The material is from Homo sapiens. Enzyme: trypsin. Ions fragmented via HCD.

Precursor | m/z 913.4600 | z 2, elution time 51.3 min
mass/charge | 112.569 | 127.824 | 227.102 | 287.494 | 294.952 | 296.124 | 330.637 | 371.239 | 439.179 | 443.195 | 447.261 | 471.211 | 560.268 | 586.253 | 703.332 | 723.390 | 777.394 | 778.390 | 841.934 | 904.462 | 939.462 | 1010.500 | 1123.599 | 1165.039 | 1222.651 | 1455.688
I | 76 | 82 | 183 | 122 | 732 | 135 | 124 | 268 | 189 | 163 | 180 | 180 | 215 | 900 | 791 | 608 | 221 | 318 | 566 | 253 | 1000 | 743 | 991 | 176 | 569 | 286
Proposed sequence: [Acetyl]-TPESFVLASEHNTPVR
Match confidence: very likely, 90%
Close rivals: none
Molecular formula: C80H124N22O27; Monoisotopic mass: 1824.9006 Da; Precursor mass error: +2.6 ppm; Explained intensity: 77%; Backbone bonds with an ion: 7 of 15; From protein: Tyrosine-protein phosphatase non-receptor type 12 (PTPN12, Q05209); Residues: 681-696; Taxon: Homo sapiens; Observed mass: 1824.905 Da; Order taken from the database: P2-F5, S9-E10, H11-T13, P14-R16
Labelled peaks:
371.239,y3
723.390,y6
939.462,y8
1010.500,y9
1123.599,y10
1222.651,y11
841.934,y15²⁺
703.332,b6
1455.688,b13
439.179,b4-H2O
586.253,b5-H2O
904.462,precursor-H2O²⁺
227.102,internal PE
447.261,internal SFVL
560.268,internal PESFV